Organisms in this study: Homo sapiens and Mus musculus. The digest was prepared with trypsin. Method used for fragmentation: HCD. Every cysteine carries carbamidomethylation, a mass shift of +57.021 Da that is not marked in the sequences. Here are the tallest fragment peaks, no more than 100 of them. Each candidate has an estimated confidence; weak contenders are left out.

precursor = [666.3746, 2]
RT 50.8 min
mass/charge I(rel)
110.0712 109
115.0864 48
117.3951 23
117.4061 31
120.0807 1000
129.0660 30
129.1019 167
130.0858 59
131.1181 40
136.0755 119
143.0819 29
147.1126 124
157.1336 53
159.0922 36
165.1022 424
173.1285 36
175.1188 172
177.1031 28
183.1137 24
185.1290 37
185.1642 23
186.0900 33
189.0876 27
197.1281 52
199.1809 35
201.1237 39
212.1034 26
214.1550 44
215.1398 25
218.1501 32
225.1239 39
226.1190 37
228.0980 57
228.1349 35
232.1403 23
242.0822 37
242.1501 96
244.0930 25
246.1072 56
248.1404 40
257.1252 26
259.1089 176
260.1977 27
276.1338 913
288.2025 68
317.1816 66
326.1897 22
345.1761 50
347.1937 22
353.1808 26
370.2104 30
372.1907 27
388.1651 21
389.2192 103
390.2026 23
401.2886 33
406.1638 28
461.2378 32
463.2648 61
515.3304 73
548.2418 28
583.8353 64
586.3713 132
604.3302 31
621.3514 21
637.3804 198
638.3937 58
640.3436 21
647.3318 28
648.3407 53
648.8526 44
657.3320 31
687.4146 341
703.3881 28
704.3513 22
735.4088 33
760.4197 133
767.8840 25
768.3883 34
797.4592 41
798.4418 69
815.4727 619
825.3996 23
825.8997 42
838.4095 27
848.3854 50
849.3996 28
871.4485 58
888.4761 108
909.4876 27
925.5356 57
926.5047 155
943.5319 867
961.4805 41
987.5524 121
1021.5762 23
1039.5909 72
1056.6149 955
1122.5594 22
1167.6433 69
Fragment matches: y1 +R (175.1188); y2 +L (288.2025); y3 +I (401.2886); y4 +N (515.3304); y5 +A (586.3713); y6 +T (687.4146); y7 +Q (815.4727); y8 +Q (943.5319); y9 +I (1056.6149); b2 +FQ (276.1338); b3 +I (389.2192); y7-H2O (797.4592); y7-NH3 (798.4418); y8-NH3 (926.5047); y8-H2O^2+ (463.2648); y9-NH3 (1039.5909); y10-NH3 (1167.6433); y10-H2O^2+ (583.8353); b2-NH3 (259.1089); b3-NH3 (372.1907); a2 (248.1404); int(QI-CO) (214.1550); int(NI) (228.1349); int(QI) (242.1501); int(QQ) (257.1252); int(QIQ) (370.2104); immonium F (120.0807)
ID: FQIQQTANILR (0.99)
Chemical formula: C59H98N18O17 | Share of listed intensity explained: 63% | Organism: Mus musculus | Residues whose order the peaks leave open: F1-Q2